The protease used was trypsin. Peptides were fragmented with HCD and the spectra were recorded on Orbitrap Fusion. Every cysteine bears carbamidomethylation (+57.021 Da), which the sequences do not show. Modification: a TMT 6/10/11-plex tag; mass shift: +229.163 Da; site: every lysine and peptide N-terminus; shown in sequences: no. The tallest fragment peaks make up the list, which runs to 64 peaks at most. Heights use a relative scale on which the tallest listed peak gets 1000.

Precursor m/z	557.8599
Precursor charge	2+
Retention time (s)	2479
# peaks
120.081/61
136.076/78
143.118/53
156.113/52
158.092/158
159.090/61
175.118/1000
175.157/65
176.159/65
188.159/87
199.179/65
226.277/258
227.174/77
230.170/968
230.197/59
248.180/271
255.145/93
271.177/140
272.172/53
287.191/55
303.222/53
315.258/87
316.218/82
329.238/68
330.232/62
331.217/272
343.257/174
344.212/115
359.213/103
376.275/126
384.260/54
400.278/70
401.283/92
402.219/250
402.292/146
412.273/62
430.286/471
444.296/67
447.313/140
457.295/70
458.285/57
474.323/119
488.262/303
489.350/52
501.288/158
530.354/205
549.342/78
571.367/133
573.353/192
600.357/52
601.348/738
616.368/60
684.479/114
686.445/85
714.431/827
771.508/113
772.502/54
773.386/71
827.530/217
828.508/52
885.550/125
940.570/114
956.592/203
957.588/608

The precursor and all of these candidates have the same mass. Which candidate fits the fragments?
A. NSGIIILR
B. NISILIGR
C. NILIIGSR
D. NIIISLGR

Answer A: NSGIIILR.

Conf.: 0.99
Peak labels: 158.092: y1-NH3, 175.118: y1, 230.170: cleaved tag, 271.177: y2-NH3, 316.218: a1, 344.212: b1, 384.260: y3-NH3, 401.283: y3, 488.262: b3, 549.342: precursor-NH3++, 573.353: a4, 601.348: b4, 684.479: y6, 714.431: b5, 771.508: y7, 827.530: b6